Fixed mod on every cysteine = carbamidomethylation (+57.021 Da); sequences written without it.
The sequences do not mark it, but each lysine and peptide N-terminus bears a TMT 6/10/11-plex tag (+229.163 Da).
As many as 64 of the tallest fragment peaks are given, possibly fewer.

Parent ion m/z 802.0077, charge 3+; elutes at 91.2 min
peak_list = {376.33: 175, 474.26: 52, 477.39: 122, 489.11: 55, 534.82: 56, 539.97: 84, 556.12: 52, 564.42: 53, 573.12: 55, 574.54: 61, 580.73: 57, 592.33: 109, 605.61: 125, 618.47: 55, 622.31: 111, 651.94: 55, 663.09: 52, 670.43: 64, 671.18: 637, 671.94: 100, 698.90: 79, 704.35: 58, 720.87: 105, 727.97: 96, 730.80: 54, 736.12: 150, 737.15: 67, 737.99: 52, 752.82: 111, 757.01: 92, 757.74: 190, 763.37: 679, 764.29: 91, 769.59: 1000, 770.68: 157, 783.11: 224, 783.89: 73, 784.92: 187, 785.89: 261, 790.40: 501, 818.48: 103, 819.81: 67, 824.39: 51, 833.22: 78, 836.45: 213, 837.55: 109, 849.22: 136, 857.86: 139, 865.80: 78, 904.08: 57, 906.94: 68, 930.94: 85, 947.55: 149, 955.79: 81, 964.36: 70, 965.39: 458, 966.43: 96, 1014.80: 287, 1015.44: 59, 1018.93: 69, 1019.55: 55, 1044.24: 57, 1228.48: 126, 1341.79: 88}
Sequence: ESS(+79.97)ESTNT(+79.97)TIEDEDTK
ID confidence: 0.10
Runners-up: ESSES(+79.97)TNT(+79.97)TIEDEDTK - 0.10; ESS(+79.97)ES(+79.97)TNTTIEDEDTK - 0.10; ESS(+79.97)ESTNTT(+79.97)IEDEDTK - 0.10; none of these - 0.60
Measured neutral mass: 2403.001 Da
Fragment assignments, assuming the first:
mz,ion
376.33,y1
477.39,y2
592.33,y3
836.45,y5
965.39,y6
539.97,y7^2
784.92,b11^2
906.94,b13^2
964.36,b14^2
704.35,y4-NH3
818.48,y5-H2O
947.55,y6-H2O
783.11,y12-H3PO4^2
930.94,y14-H3PO4^2
564.42,b8-H3PO4^2
1228.48,b9-H3PO4
671.18,b10-H3PO4^2
736.12,b11-H3PO4^2
857.86,b13-H3PO4^2
769.59,p-H3PO4^3
837.55,y5 M+1
966.43,y6 M+1

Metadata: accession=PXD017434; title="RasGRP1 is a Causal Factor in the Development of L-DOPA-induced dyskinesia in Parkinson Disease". Sample origin: Mus musculus. Striatum lysed in RIPA, acetone precipitated, reduced/alkylated, trypsin digested, TMT labelled and pooled; phosphopeptides enriched with Fe-NTA; nanoLC on PepMap C18 (240 min gradient), Orbitrap Fusion SPS-MS3. The sample: material: striatum; treatment: L-DOPA; extract: phosphopeptide enrichment (Fe-NTA). Protease for the digest: trypsin. How were the spectra acquired? On Orbitrap Fusion, using CID. Fragments were measured at unit resolution, so match them within 0.5 m/z.